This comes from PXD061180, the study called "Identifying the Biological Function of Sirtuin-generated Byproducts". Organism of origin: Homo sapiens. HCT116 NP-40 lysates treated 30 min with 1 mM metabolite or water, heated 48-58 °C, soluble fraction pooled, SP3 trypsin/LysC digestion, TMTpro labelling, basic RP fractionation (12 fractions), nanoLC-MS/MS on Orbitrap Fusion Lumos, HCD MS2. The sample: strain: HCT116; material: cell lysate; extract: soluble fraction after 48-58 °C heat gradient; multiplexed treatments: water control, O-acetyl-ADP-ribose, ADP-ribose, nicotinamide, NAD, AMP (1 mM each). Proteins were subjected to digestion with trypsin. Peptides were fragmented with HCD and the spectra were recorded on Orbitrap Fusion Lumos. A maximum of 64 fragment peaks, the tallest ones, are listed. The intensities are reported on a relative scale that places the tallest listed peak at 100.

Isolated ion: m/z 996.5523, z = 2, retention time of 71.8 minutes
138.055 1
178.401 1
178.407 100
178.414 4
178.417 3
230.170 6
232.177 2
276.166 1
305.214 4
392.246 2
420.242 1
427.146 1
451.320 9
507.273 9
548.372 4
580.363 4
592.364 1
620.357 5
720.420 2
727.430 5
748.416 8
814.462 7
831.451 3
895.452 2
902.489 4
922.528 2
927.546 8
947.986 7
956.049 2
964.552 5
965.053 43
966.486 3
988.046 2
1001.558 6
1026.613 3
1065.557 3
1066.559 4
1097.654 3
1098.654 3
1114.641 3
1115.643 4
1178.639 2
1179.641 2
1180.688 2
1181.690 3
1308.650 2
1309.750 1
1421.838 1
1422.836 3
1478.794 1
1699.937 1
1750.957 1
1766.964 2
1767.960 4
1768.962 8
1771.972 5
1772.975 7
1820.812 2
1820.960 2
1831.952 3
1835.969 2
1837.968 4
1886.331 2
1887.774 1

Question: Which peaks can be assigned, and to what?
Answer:
305.214  tag ion
392.246  b1
451.320  y1
507.273  b2
580.363  y2
592.364  a3
620.357  b3
720.420  a4
727.430  y3
748.416  b4
814.462  y4
831.451  b5-64
895.452  b5
902.489  b6-64
927.546  y5
964.552  p-64^2
966.486  b6
988.046  p-17^2
1001.558  b7-64
1026.613  y6
1065.557  b7
1066.559  b7 13C
1097.654  y7
1098.654  y7 13C
1114.641  b8-64
1115.643  b8-64 13C
1178.639  b8
1179.641  b8 13C
1180.688  y8-64
1181.690  y8-64 13C
1421.838  y10-64

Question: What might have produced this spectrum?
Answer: (tmtpro)-SDLQM(ox)AVLSFEK(tmtpro) (confidence 0.99)

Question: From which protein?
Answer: Ubiquitin-like modifier-activating enzyme 6 (UBA6, A0AVT1), residues 840 to 851.

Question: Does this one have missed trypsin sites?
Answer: Missed sites: 0.

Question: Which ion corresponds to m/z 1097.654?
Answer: The peak at m/z 1097.654 comes from y7, that is, the last 7 residues (AVLSFEK), charge 1+.